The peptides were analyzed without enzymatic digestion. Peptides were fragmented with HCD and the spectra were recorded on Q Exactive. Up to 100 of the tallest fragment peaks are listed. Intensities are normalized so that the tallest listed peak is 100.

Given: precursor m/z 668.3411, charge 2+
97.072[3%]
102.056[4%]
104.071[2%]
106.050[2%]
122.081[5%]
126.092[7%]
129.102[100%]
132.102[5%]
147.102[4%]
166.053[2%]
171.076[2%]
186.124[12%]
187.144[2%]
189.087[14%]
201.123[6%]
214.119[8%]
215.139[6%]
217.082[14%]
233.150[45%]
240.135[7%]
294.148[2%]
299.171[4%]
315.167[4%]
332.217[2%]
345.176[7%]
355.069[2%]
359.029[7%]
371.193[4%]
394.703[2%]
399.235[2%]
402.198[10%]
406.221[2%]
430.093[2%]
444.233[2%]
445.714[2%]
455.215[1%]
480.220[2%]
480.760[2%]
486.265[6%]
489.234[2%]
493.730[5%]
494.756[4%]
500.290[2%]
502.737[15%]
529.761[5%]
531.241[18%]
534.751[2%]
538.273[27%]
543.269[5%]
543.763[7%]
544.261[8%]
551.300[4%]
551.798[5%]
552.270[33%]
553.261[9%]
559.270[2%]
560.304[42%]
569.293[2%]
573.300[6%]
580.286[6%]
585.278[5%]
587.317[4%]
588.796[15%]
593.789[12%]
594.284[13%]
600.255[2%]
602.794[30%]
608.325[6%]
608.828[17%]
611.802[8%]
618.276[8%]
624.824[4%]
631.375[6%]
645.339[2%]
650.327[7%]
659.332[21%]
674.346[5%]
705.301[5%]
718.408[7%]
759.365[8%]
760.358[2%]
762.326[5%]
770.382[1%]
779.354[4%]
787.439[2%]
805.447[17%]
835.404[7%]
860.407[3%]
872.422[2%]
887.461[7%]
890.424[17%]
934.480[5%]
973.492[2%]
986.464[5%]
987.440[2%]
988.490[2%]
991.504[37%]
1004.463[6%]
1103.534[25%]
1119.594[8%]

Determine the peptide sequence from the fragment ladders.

Precursor at m/z 668.3411 and 2+, hence neutral mass 1334.668 Da.

The y ladder begins at 19.018 (water plus a proton) and is read from the C-terminus:
y1 132.102: +113.084 = L/I
y2 233.150: +101.048 = T
y3 332.217: +99.067 = V
y(n) 631.375: +299.158 = perhaps L/I + W (order unknown)
y(n) 718.408: +87.033 = S
y(n) 805.447: +87.039 = S
y(n) 934.480: +129.033 = E
y(n) 991.504: +57.024 = G
y(n) 1119.594: +128.090 = K
Taking the last y ion from MH+ leaves 216.08 = perhaps C + L/I, or D + T, or E + S (order unknown)

b ladder (N-terminus first), start = proton (1.007):
b2 217.082: +216.075 = perhaps C + L/I, or D + T, or E + S (order unknown)
b3 345.176: +128.094 = K
b4 402.198: +57.022 = G
b5 531.241: +129.043 = E
b6 618.276: +87.035 = S
b7 705.301: +87.025 = S
b8 762.326: +57.025 = G
b9 890.424: +128.098 = K
b10 1004.463: +114.039 = N
b11 1103.534: +99.071 = V
Final b -> MH+ less water: 214.13 = perhaps L/I + T (order unknown)

These steps get as far as <216.075>KGESSGKNVTL, leaving the gaps open. Mass does not tell L from I, so L stands for either.

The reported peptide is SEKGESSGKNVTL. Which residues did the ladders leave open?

216.075 = SE (calculated 216.075)
Its calculated mass is 1334.668 Da, and the precursor gives 1334.668.

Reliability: 0.99
Marked peaks:
immonium E 102.056
y1 132.102
internal-KG 186.124
a2 189.087
internal-VT 201.123
internal-NV 214.119
y2-H2O 215.139
b2 217.082
y2 233.150
internal-EKG 315.167
y3 332.217
b3 345.176
internal-GKNV 399.235
b4 402.198
b9²⁺ 445.714
b10-H2O²⁺ 493.730
b10²⁺ 502.737
b5 531.241
b11-H2O²⁺ 543.269
y11-H2O²⁺ 551.300
y11-H2O²⁺+i 551.798
b11²⁺ 552.270
y11²⁺ 560.304
b12-H2O²⁺ 593.789
b12-NH3²⁺ 594.284
b12²⁺ 602.794
b6 618.276
y12²⁺ 624.824
y6 631.375
precursor-H2O²⁺ 659.332
b7 705.301
y7 718.408
b8 762.326
y8-H2O 787.439
y8 805.447
b9 890.424
y9 934.480
y10-H2O 973.492
b10-NH3 987.440
y10 991.504
b10 1004.463
b11 1103.534
y11 1119.594